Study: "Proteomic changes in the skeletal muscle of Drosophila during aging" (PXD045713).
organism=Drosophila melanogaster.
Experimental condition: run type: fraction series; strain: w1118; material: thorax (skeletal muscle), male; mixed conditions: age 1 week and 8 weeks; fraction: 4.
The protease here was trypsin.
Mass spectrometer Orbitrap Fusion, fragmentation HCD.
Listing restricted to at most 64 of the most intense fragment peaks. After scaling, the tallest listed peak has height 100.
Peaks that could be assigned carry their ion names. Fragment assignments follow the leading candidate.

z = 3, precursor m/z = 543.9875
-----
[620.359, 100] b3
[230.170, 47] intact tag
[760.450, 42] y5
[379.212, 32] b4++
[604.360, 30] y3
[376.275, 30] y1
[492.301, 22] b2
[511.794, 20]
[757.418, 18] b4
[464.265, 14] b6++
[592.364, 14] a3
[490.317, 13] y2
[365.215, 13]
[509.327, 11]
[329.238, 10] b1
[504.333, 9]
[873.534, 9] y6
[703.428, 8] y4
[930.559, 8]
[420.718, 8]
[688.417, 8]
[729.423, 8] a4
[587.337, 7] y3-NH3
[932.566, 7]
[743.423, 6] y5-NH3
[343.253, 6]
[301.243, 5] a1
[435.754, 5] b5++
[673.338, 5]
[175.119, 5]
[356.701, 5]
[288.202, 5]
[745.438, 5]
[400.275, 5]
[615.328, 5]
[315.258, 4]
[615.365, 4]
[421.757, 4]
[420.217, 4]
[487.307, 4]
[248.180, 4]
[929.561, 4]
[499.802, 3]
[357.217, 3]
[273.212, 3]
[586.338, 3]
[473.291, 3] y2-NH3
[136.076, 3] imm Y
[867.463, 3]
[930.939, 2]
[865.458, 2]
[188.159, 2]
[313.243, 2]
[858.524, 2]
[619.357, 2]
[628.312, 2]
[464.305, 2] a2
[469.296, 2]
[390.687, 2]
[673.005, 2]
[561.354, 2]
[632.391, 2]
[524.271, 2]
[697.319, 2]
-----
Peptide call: (+229.16)-VYQHLGVNNK(+229.16)
Probability: 99%
Molecular formula: C68[13C]8H122N18[15N]2O19
Calculated mass: 1628.9404 Da
Bonds covered: 9 of 9
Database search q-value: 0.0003
Observed mass: 1628.941 Da
Residues whose order the peaks leave open: none